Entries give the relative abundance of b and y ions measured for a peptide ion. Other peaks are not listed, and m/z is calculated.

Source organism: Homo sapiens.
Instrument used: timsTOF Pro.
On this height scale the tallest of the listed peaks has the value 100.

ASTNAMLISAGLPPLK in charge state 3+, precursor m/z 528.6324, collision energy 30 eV
<peaks>
    357.250,33 [y3]
    374.167,9 [b4]
    454.302,100 [y4]
    567.386,22 [y5]
    624.408,29 [y6]
    782.477,43 [y8]
    895.561,33 [y9]
</peaks>

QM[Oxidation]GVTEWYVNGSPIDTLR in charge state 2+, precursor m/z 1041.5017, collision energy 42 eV
<peaks>
    333.123,100 [b3]
    389.251,42 [y3]
    432.191,53 [b4]
    504.278,57 [y4]
    533.239,63 [b5]
    714.414,69 [y6]
    858.468,28 [y8]
    1011.424,45 [b8]
    1071.579,22 [y10]
    1234.643,39 [y11]
</peaks>

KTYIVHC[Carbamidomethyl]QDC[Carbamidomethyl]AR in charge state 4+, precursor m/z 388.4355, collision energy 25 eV
<peaks>
    393.213,77 [b3]
    406.187,95 [y3]
    506.297,94 [b4]
    521.214,47 [y4]
    523.219,85 [y8++]
    605.366,100 [b5]
    809.303,74 [y6]
</peaks>

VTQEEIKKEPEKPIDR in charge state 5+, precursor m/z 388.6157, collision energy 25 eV
<peaks>
    250.645,86 [y4++]
    379.214,56 [y6++]
    403.230,81 [y3]
    492.261,64 [y8++]
    500.283,100 [y4]
    543.295,72 [b9++]
    620.356,81 [y10++]
    628.378,88 [y5]
    656.343,50 [b11++]
    757.420,54 [y6]
    854.473,63 [y7]
    983.516,41 [y8]
</peaks>

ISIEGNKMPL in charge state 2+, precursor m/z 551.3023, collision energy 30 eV
<peaks>
    314.207,41 [b3]
    360.195,83 [y3]
    443.250,45 [b4]
    659.354,76 [y6]
    742.409,7 [b7]
    788.397,49 [y7]
    873.450,50 [b8]
    901.481,100 [y8]
    970.503,21 [b9]
    988.513,8 [y9]
</peaks>

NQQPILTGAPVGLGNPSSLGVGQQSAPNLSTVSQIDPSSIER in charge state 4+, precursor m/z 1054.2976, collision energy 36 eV
<peaks>
    243.109,33 [b2]
    344.685,53 [y6++]
    371.167,57 [b3]
    504.278,38 [y4]
    522.770,75 [y9++]
    566.286,45 [y10++]
    581.304,58 [b5]
    591.310,34 [y5]
    615.820,32 [y11++]
    666.344,37 [y12++]
    688.362,81 [y6]
    694.388,89 [b6]
    709.860,69 [y13++]
    795.436,34 [b7]
    803.389,36 [y7]
    852.457,29 [b8]
    871.950,66 [y16++]
    907.468,47 [y17++]
    916.473,33 [y8]
    923.495,61 [b9]
    950.984,45 [y18++]
    1015.013,38 [y19++]
    1044.532,32 [y9]
    1107.553,43 [y21++]
    1119.616,27 [b11]
    1131.564,51 [y10]
    1157.088,36 [y22++]
    1176.637,15 [b12]
    1185.598,100 [y23++]
    1230.632,40 [y11]
    1285.656,45 [y25++]
    1331.680,6 [y12]
    1377.699,43 [y27++]
    1460.786,6 [b15]
</peaks>

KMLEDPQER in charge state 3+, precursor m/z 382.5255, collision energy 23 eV
<peaks>
    265.140,60 [y4++]
    304.162,65 [y2]
    373.227,50 [b3]
    432.220,93 [y3]
    529.273,100 [y4]
    617.296,28 [b5]
    644.300,43 [y5]
    714.349,45 [b6]
    773.342,46 [y6]
</peaks>

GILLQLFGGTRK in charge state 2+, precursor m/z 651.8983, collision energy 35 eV
<peaks>
    284.197,97 [b3]
    397.281,100 [b4]
    461.283,31 [y4]
    518.305,70 [y5]
    525.340,24 [b5]
    638.424,5 [b6]
    665.373,62 [y6]
    778.457,38 [y7]
    785.492,29 [b7]
    906.516,53 [y8]
    1019.600,8 [y9]
    1132.684,14 [y10]
</peaks>

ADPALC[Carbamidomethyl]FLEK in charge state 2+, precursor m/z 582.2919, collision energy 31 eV
<peaks>
    276.155,46 [y2]
    284.124,78 [b3]
    355.161,64 [b4]
    389.239,38 [y3]
    468.245,91 [b5]
    536.308,60 [y4]
    696.339,75 [y5]
    809.423,100 [y6]
    880.460,60 [y7]
    977.512,65 [y8]
</peaks>

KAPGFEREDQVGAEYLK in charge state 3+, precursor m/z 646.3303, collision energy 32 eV
<peaks>
    260.197,61 [y2]
    423.260,40 [y3]
    515.751,54 [b9++]
    579.781,7 [b10++]
    623.340,52 [y5]
    654.333,61 [y11++]
    680.361,26 [y6]
    757.865,37 [b14++]
    820.899,58 [y14++]
    869.426,100 [y15++]
    895.939,40 [b16++]
    904.944,52 [y16++]
    907.488,40 [y8]
    1022.515,13 [y9]
</peaks>

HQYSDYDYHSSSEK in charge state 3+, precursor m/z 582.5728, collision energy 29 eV
<peaks>
    266.125,100 [b2]
    337.659,58 [y6++]
    363.187,23 [y3]
    397.659,59 [b6++]
    419.190,37 [y7++]
    429.188,28 [b3]
    450.219,33 [y4]
    516.220,16 [b4]
    537.251,55 [y5]
    558.236,54 [y9++]
    605.233,42 [b9++]
    631.247,9 [b5]
    648.749,62 [b10++]
    659.265,5 [y11++]
    674.310,55 [y6]
    692.265,42 [b11++]
    735.781,51 [b12++]
    740.797,37 [y12++]
    794.310,18 [b6]
    800.303,45 [b13++]
    837.374,42 [y7]
    909.337,25 [b7]
    952.401,18 [y8]
    1072.401,16 [b8]
    1115.464,18 [y9]
</peaks>

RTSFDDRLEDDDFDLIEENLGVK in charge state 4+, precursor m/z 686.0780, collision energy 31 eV
<peaks>
    246.181,72 [y2]
    394.711,68 [y7++]
    416.287,49 [y4]
    439.709,64 [b7++]
    451.253,85 [y8++]
    496.251,69 [b8++]
    530.330,40 [y5]
    560.773,60 [b9++]
    607.283,21 [b5]
    659.372,60 [y6]
    675.800,7 [b11++]
    722.310,14 [b6]
    733.313,59 [b12++]
    788.415,81 [y7]
    806.847,34 [b13++]
    864.361,100 [b14++]
    901.499,48 [y8]
    920.903,81 [b15++]
    977.445,35 [b16++]
    1041.966,60 [b17++]
    1129.610,62 [y10]
    1248.562,58 [b21++]
</peaks>

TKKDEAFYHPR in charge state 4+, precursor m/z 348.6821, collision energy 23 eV
<peaks>
    272.172,100 [y2]
    409.231,94 [y3]
    572.294,77 [y4]
    673.352,53 [b6]
    719.362,30 [y5]
    790.399,83 [y6]
    820.420,30 [b7]
    919.442,75 [y7]
    1034.469,38 [y8]
</peaks>

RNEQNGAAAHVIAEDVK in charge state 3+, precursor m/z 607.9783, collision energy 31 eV
<peaks>
    246.181,42 [y2]
    350.162,31 [b6++]
    361.208,27 [y3]
    400.194,40 [b3]
    421.199,31 [b8++]
    455.753,36 [y8++]
    456.718,8 [b9++]
    525.247,27 [b10++]
    526.790,37 [y10++]
    528.253,57 [b4]
    561.288,22 [y5]
    562.309,53 [y11++]
    574.781,46 [b11++]
    631.323,30 [b12++]
    666.842,27 [b13++]
    674.372,19 [y6]
    699.317,23 [b6]
    770.354,28 [b7]
    773.440,19 [y7]
    788.877,100 [b15++]
    838.411,26 [b16++]
    841.391,11 [b8]
    910.499,8 [y8]
    912.428,39 [b9]
    981.536,9 [y9]
    1049.487,40 [b10]
    1052.573,8 [y10]
</peaks>